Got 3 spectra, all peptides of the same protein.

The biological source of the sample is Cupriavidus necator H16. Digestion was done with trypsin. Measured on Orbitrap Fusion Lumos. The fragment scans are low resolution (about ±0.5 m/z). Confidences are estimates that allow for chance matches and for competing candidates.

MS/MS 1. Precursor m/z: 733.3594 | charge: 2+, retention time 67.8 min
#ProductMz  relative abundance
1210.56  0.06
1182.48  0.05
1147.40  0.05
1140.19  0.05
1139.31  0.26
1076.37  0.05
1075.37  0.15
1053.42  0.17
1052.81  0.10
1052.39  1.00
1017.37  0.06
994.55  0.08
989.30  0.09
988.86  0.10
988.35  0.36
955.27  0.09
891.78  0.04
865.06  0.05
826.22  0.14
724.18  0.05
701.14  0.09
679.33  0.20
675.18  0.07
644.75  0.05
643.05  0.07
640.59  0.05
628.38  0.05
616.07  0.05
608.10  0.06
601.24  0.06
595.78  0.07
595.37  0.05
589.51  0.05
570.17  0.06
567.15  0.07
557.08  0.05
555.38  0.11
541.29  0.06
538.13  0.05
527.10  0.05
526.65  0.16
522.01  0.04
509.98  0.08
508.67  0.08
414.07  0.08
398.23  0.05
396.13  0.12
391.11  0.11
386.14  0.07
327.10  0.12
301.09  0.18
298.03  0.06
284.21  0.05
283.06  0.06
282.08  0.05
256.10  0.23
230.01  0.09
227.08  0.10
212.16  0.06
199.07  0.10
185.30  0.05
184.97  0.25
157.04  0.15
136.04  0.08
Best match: ALAASPEFAGM(+15.99)SAAR - secure
Annotation:
* 157.04 = a2 or y1-H2O
* 184.97 = b2
* 256.10 = b3
* 327.10 = b4
* 396.13 = b5-H2O
* 414.07 = b5
* 526.65 = y10++
* 570.17 = y11++
* 608.10 = y6
* 679.33 = y7
* 826.22 = y8
* 955.27 = y9
* 1052.39 = y10
* 1139.31 = y11
* 1140.19 = y11 13C
* 1210.56 = y12

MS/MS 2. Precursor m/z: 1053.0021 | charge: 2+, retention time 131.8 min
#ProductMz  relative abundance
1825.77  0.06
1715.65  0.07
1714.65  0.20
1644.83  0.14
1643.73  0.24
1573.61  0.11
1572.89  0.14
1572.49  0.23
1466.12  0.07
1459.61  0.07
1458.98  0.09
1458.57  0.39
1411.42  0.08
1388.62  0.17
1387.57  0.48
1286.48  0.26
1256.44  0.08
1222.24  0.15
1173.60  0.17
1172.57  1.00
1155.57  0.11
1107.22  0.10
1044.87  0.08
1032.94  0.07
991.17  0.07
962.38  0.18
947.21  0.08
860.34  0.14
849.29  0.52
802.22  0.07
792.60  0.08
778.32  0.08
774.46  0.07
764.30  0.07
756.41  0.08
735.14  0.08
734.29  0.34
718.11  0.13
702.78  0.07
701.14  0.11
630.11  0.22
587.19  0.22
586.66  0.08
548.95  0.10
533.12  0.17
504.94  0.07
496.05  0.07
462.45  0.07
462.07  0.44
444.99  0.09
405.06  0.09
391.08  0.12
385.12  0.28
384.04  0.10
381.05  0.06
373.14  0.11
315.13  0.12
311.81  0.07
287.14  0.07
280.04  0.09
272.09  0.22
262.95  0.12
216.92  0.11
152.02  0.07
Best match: M(+15.99)DQAANATNPLLDFSDLPR - secure
Annotation:
* 262.95 = b2
* 272.09 = y2
* 373.14 = b3-H2O
* 385.12 = y3
* 391.08 = b3
* 444.99 = b4-NH3
* 462.07 = b4
* 533.12 = b5
* 586.66 = y10++
* 587.19 = y5
* 630.11 = b6-NH3
* 701.14 = b7-NH3
* 718.11 = b7
* 734.29 = y6
* 735.14 = y6 13C
* 802.22 = b8-NH3
* 849.29 = y7
* 962.38 = y8
* 1044.87 = precursor-NH3++
* 1155.57 = y10-NH3
* 1172.57 = y10
* 1173.60 = y10 13C
* 1256.44 = b12
* 1286.48 = y11
* 1387.57 = y12
* 1388.62 = y12 13C
* 1458.57 = y13
* 1572.89 = y14
* 1643.73 = y15
* 1644.83 = y15 13C
* 1714.65 = y16
* 1715.65 = y16 13C
* 1825.77 = y17-NH3

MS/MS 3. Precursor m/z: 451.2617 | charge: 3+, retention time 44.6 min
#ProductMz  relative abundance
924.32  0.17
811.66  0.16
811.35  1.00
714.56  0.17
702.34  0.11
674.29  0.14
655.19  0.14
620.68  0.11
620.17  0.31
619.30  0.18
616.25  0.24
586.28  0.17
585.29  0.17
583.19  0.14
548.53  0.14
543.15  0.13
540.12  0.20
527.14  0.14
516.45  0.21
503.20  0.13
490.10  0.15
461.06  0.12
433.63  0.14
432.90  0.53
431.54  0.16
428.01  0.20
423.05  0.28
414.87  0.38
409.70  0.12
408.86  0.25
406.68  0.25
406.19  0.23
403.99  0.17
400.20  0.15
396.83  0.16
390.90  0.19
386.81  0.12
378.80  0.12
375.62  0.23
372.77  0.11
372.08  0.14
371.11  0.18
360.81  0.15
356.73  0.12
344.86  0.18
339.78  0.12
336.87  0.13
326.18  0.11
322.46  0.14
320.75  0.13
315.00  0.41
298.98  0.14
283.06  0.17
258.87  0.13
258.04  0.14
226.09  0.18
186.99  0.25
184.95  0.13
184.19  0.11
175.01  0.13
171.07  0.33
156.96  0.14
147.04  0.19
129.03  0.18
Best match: LGGAELPEGKKPR - secure
Annotation:
* 171.07 = b2
* 175.01 = y1
* 298.98 = b4
* 400.20 = y3
* 406.19 = y7++
* 428.01 = b5
* 527.14 = y9++
* 585.29 = y5
* 620.17 = y12++
* 811.35 = y7

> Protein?
oligopeptidase A (dcp, Q0KBW6).

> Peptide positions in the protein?
MDQAANATNPLLDFSDLPR (1-19), ALAASPEFAGMSAAR (118-132), LGGAELPEGKKPR (145-157).

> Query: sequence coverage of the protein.
47 of 694 residues, which is 7%.